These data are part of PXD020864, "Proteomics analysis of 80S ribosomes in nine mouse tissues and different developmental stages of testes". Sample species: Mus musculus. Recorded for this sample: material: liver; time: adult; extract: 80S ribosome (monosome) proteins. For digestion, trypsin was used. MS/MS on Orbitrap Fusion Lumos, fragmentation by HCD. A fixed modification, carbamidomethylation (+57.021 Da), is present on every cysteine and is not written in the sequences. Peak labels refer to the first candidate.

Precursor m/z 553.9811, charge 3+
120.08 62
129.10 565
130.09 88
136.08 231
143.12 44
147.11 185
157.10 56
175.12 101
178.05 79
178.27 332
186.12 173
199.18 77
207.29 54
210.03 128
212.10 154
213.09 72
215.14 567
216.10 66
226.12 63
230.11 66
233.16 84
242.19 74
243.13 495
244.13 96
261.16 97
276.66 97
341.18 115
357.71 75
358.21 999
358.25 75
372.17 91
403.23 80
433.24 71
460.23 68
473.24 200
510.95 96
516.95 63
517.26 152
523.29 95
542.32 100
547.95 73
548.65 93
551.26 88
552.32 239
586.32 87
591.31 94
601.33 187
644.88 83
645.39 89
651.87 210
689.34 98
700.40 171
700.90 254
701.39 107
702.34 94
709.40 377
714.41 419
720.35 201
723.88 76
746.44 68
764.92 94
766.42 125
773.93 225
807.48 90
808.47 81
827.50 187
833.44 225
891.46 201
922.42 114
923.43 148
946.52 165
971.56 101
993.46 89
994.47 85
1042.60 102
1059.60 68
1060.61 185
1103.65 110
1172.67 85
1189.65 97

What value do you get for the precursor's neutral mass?
Take the m/z, subtract 1.00728, multiply what remains by 3, and you get 1658.921 Da.

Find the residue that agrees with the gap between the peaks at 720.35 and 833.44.
Between the peaks lies a gap of 113.09, matching leucine or isoleucine (L/I), for which the residue mass is 113.08.

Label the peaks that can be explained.
- y1, 147.11
- y2, 261.16
- y3, 358.21
- y4, 473.24
- y5, 601.33
- y6, 714.41
- y6++, 357.71
- y7, 827.50
- y9, 1103.65
- y9++, 552.32
- y11++, 644.88
- y12++, 709.40
- y13++, 773.93
- b2, 243.13
- b3, 372.17
- b6, 720.35
- b7, 833.44
- b8, 946.52
- b9, 1059.60
- b11++, 651.87
- b12++, 700.40
- y1-H2O, 129.10
- y1-NH3, 130.09
- y2-NH3, 244.13
- y3-NH3, 341.18
- y12-NH3++, 700.90
- y13-H2O++, 764.92
- b6-H2O, 702.34
- b9-NH3, 1042.60
- a2, 215.14
- internal GK, 186.12
- internal PN, 212.10
- internal DP, 213.09
- internal LK, 242.19
- imm Y, 136.08

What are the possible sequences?
LEEGKYLILKDPNK
Confidence: 99%
Looks chimeric with: ARPVQIAAYHMLCK, 3+, precursor 553.29. Ions: y4 551.26, b8 807.48, y7 922.42, y8 993.46